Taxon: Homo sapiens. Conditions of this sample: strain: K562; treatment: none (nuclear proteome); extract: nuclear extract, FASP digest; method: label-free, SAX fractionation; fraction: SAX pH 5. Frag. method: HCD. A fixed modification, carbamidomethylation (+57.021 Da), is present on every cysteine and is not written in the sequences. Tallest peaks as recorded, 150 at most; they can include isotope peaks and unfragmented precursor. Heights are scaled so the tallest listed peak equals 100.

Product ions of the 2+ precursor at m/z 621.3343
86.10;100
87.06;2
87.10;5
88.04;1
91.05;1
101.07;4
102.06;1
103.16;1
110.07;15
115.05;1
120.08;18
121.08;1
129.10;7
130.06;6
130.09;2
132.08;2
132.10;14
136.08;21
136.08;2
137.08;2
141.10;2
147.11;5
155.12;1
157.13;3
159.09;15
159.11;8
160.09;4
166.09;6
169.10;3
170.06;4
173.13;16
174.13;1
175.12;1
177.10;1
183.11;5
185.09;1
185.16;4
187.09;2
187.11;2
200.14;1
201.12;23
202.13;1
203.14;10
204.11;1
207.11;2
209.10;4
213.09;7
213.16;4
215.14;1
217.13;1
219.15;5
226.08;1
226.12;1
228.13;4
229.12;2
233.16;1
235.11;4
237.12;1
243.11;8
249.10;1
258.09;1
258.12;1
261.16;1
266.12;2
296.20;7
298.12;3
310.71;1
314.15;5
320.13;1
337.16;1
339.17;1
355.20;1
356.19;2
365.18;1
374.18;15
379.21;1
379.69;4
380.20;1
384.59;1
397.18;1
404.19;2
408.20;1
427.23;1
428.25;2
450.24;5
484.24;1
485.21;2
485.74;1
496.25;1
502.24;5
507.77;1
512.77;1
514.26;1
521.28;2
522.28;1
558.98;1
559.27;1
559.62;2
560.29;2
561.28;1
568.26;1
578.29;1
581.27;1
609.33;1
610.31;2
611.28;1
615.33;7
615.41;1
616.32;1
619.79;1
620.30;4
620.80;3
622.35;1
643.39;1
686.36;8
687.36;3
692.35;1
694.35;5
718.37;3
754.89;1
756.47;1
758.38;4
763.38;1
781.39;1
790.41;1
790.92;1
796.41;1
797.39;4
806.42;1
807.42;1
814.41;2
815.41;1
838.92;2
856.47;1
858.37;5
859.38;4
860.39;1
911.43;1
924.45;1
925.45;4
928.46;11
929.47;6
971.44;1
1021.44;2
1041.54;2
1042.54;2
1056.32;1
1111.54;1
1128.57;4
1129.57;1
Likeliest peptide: ISINQALQHAF
Match probability: 99%
Elemental formula: C56H88N16O16 | Monoisotopic mass: 1240.6564 Da | Explained intensity: 56% | Protein: Serine/threonine-protein kinase PRP4 homolog (PRP4K, Q13523) | Measured neutral mass: 1240.654 Da | Residues the ladder does not order: none
Assigned peaks:
  166.09 y1
  237.12 y2
  374.18 y3
  502.24 y4
  615.33 y5
  686.36 y6
  814.41 y7
  928.46 y8
  1041.54 y9
  521.28 y9 2+
  1128.57 y10
  201.12 b2
  428.25 b4
  485.21 y4-NH3
  797.39 y7-NH3
  911.43 y8-NH3
  512.77 y9-NH3 2+
  1111.54 y10-NH3
  183.11 b2-H2O
  296.20 b3-H2O
  609.33 b6-H2O
  610.31 b6-NH3
  173.13 a2
  200.14 int IN-CO
  209.10 int HA
  228.13 int IN
  243.11 int NQ
  266.12 int QH
  314.15 int NQA
  337.16 int QHA
  356.19 int INQ
  379.21 int LQH
  427.23 int INQA
  450.24 int ALQH
  86.10 immonium L/I
  87.06 immonium N
  101.07 immonium Q
  110.07 immonium H
  120.08 immonium F
  87.10 immonium L/I isotope
  121.08 immonium F isotope
  174.13 a2 isotope
  202.13 b2 isotope
  687.36 y6 isotope
  815.41 y7 isotope
  929.47 y8 isotope
  1042.54 y9 isotope
  1129.57 y10 isotope